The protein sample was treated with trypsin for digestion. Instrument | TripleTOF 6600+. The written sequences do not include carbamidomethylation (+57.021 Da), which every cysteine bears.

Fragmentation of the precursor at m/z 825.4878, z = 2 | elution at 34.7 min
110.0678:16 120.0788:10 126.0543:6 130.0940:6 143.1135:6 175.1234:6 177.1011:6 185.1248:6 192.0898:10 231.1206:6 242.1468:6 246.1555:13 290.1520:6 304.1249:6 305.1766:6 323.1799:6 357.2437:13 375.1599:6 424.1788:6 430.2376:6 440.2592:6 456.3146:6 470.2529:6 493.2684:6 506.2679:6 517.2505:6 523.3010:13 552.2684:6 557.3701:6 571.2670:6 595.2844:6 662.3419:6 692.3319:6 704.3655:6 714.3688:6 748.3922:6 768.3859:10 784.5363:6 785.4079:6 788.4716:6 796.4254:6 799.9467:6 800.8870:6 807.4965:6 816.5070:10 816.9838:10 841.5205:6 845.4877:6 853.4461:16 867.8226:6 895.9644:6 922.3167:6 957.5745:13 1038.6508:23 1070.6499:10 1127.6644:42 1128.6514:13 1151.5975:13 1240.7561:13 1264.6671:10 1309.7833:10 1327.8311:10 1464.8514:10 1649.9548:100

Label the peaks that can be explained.
m/z 246.1555: y2 +AR
m/z 957.5745: y7
m/z 1070.6499: y8 +L
m/z 1127.6644: y9 +G
m/z 1240.7561: y10 +I
m/z 1464.8514: y12 +HS
m/z 323.1799: b3 +GKH
m/z 523.3010: b5 +SI
m/z 1309.7833: y11-H2O
m/z 305.1766: b3-H2O
m/z 506.2679: b5-NH3
m/z 788.4716: b8-H2O
m/z 816.9838: prec-NH3^2
m/z 1649.9548: prec

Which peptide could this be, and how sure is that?
GKHSIGLIWWLLAR [confident, 99%]

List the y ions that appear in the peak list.
y2, y7, y8, y9, y10 and y12.

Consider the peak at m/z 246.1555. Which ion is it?
The ion y2 gives the peak at m/z 246.1555; it corresponds to the last 2 residues (AR), charge 1+.

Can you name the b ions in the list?
b3 and b5.

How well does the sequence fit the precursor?
+2.7 ppm, based on a calculated m/z of 825.4856.